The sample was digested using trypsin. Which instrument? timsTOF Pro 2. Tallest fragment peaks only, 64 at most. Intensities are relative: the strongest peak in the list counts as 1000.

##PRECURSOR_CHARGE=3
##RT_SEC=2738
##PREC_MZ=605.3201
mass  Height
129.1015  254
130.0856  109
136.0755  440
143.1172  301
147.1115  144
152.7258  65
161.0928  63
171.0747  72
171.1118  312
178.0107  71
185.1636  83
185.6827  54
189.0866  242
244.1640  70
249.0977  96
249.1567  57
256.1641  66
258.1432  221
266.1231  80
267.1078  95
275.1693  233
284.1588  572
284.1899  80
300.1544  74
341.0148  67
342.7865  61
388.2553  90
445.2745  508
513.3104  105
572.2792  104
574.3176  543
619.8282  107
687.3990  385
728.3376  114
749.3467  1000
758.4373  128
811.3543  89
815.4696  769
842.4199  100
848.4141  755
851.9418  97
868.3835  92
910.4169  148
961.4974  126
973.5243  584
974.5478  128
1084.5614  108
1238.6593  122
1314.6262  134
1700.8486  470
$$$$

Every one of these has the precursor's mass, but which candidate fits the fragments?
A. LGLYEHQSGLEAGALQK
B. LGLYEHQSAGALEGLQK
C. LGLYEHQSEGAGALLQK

Answer: B

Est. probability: 0.99
Ions assigned:
* 147.1115 = y1+ +K
* 275.1693 = y2+ +Q
* 388.2553 = y3+ +L
* 445.2745 = y4+ +G
* 574.3176 = y5+ +E
* 687.3990 = y6+ +L
* 758.4373 = y7+ +A
* 973.5243 = y10+ +SAG
* 619.8282 = y12++ +HQ
* 1700.8486 = y16+
* 171.1118 = b2+ +LG
* 129.1015 = y1-H2O+
* 130.0856 = y1-NH3+
* 258.1432 = y2-NH3+
* 1084.5614 = y11-NH3+
* 842.4199 = y16-NH3++
* 143.1172 = a2+
* 249.0977 = internal EH-H2O
* 266.1231 = internal HQ
* 267.1078 = internal EH
* 300.1544 = internal LEG
* 136.0755 = immonium Y